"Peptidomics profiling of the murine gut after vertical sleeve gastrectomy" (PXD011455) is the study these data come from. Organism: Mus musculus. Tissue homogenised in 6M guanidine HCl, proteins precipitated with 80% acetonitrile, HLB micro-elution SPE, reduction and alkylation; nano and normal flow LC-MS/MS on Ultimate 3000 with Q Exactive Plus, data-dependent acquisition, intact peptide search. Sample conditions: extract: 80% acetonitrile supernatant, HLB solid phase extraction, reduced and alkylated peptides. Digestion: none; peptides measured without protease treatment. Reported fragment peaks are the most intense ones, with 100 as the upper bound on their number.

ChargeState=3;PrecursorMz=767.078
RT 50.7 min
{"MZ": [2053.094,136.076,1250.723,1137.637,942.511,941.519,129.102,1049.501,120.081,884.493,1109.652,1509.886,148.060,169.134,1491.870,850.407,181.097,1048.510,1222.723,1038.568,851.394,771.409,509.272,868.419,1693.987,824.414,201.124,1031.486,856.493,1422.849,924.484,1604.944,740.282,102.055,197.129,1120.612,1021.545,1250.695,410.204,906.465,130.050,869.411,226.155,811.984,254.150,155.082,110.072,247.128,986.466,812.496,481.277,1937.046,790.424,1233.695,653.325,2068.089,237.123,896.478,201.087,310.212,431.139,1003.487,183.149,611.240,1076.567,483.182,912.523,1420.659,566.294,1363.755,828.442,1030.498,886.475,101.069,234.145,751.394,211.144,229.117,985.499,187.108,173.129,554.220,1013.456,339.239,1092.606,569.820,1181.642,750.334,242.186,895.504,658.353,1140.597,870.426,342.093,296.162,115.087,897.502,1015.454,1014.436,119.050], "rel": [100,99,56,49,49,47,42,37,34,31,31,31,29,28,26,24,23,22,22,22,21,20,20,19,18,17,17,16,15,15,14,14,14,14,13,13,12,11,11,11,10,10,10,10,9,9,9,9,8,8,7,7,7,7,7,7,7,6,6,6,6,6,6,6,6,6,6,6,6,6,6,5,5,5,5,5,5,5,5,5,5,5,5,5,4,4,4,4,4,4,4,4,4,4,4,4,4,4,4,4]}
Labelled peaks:
immonium Q 101.069
immonium E 102.055
y1-18 130.050
y1 148.060
y2-18 229.117
b2 242.186
y2 247.128
b3 339.239
b15^2 811.984
b20^2 1076.567
b13 1422.849
b14-18 1491.870
b14 1509.886
b15-18 1604.944
b16 1693.987
b19 2053.094
Match: KLPTISQRIVSAQSLAEDDVE [fairly high, 90%]
Modifications: none; Formula: C98H167N27O36; Calculated monoisotopic mass: 2298.2067 Da; Matched intensity: 21%; Bond coverage: 8 of 20; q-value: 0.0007; Protein: Mitochondrial import receptor subunit TOM20 homolog (Tomm20, Q9DCC8); Taxon: Mus musculus; Residues the ladder does not order: K1-L2, T4-Q13, E17-D19